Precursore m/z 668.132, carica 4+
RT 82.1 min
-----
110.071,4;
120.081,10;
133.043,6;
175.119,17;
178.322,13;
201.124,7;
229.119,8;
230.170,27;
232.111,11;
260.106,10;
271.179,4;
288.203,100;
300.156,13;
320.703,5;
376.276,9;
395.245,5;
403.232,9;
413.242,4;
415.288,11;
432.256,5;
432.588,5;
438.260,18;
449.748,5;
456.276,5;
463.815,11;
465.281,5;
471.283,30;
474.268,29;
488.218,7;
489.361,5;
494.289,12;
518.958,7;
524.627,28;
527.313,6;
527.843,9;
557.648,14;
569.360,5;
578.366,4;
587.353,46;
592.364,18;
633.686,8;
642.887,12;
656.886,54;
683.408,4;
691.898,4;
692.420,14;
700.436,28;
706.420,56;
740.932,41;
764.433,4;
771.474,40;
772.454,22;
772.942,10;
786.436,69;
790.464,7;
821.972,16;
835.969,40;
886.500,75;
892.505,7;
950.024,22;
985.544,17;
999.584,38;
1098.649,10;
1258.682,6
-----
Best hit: (tmt)-KGPGK(tmt)QEEVC(cam)VIDALLADIR (tentative, 55%); alternatively K(tmt)GPGK(tmt)QEEVC(cam)VIDALLADIR (tentative, 45%)
The fragments leave the site open.
Source protein: Inverted formin-2 (INF2, Q27J81); Position in protein: 962-981
Interpreted peaks under the best match:
mz,ion
133.043,C(cam) immonium
175.119,y1
201.124,int EV-CO
229.119,int EV
230.170,whole tag
232.111,int VC(cam)-CO
260.106,int VC(cam)
271.179,y2-NH3
288.203,y2
300.156,int IDA
395.245,b7^3
403.232,y3
413.242,int IDAL
415.288,b2
438.260,b8^3
463.815,b5^2
471.283,b9^3
474.268,y4
488.218,int EVC(cam)V
524.627,b10^3
527.843,b6^2
557.648,b11^3
569.360,b4
587.353,y5
592.364,b7^2
633.686,b13^3
656.886,b8^2
683.408,y6-NH3
700.436,y6
706.420,b9^2
771.474,y7
786.436,b10^2
835.969,b11^2
886.500,y8
892.505,b12^2
950.024,b13^2
985.544,b14^2
999.584,y9
1098.649,y10
1258.682,y11

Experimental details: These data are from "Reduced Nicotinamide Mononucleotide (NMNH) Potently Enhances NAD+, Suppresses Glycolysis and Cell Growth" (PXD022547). The sample material stems from Homo sapiens. Conditions of this sample: material: cultured cells. The enzyme used for digestion was trypsin. Note that the data were acquired on Orbitrap Fusion Lumos with HCD fragmentation.